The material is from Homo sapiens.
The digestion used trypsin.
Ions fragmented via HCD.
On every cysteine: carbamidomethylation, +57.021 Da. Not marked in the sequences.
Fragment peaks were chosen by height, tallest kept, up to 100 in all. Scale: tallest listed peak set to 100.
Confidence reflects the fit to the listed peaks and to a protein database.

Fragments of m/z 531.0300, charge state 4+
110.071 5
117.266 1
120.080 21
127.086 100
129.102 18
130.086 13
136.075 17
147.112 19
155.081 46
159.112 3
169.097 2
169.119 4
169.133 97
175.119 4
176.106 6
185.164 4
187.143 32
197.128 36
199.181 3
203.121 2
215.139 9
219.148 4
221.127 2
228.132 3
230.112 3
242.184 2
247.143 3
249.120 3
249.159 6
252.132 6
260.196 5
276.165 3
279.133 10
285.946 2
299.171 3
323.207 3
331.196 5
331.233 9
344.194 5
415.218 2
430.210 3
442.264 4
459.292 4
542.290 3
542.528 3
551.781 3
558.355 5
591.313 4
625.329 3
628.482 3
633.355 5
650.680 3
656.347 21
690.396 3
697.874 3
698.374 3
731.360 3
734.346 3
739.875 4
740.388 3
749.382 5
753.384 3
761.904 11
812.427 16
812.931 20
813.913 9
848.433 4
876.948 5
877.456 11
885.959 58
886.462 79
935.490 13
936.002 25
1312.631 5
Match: GPPVFTQEERYKMVQAIK, 99%
Elemental formula: C96H153N25O27S; Error: -8.5 ppm; Backbone bonds with an ion: 12 of 17; Taxon: Homo sapiens; Precursor neutral mass: 2120.091 Da
Matched peaks: 147.112 = y(1) +K; 260.196 = y(2) +I; 331.233 = y(3) +A; 459.292 = y(4) +Q; 558.355 = y(5) +V; 633.355 = y(10)++; 697.874 = y(11)++ +E; 761.904 = y(12)++ +Q; 812.427 = y(13)++ +T; 885.959 = y(14)++ +F; 935.490 = y(15)++ +V; 656.347 = y(16)+++ +P; 155.081 = b(2) +GP; 252.132 = b(3) +P; 129.102 = y(1)-H2O; 130.086 = y(1)-NH3; 242.184 = y(2)-H2O; 442.264 = y(4)-NH3; 753.384 = y(12)-NH3++; 876.948 = y(14)-H2O++; 877.456 = y(14)-NH3++; 127.086 = a(2); 169.133 = internal-PV-CO; 197.128 = internal-PV; 219.148 = internal-VF-CO; 221.127 = internal-FT-CO; 228.132 = internal-VQ; 230.112 = internal-TQ; 247.143 = internal-VF; 249.120 = internal-FT; 299.171 = internal-VQA; 344.194 = internal-PVF; 430.210 = internal-MVQA; 120.080 = immonium F; 136.075 = immonium Y; 698.374 = y(11)++ isotope; 812.931 = y(13)++ isotope; 886.462 = y(14)++ isotope